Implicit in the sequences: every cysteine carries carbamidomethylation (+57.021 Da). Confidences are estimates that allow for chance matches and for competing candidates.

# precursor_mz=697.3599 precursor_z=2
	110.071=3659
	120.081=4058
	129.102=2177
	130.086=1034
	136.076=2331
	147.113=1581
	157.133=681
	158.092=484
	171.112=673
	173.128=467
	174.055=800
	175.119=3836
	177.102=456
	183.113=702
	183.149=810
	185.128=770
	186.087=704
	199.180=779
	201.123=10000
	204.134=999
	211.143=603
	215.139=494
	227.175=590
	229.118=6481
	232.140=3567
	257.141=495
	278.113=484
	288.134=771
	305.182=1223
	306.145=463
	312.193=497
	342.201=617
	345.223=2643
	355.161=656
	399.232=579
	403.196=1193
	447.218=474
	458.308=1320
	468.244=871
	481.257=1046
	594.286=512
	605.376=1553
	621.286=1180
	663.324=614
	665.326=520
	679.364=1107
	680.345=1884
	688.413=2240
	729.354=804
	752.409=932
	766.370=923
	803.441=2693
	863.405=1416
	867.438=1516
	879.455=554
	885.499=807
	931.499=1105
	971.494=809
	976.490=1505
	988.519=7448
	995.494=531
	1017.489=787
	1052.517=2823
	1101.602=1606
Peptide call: DLLGQDM[+15.9949]FLLGR (99%)
Modifications: oxidation on M7; Molecular formula: C61H100N16O19S; Explained intensity: 59%; Backbone bonds with an ion: 10 of 11; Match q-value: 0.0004; Residues the ladder does not order: D1-L2
What each peak is:
| m/z | ion |
|---|---|
| 120.08 | immonium F |
| 158.09 | y1-17 |
| 171.11 | internal LG |
| 175.12 | y1 |
| 186.09 | internal GQ |
| 199.18 | internal LL-28 |
| 201.12 | a2 |
| 227.18 | internal LL |
| 229.12 | b2 |
| 232.14 | y2 |
| 342.20 | b3 |
| 345.22 | y3 |
| 458.31 | y4 |
| 605.38 | y5 |
| 688.41 | y6-64 |
| 752.41 | y6 |
| 803.44 | y7-64 |
| 867.44 | y7 |
| 931.50 | y8-64 |
| 988.52 | y9-64 |
| 995.49 | y8 |
| 1052.52 | y9 |
| 1101.60 | y10-64 |

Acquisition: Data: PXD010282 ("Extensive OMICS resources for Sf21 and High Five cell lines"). The study covers Spodoptera frugiperda and Trichoplusia ni. The digest was prepared with trypsin. Note that fragments of known charge are reported as if singly charged.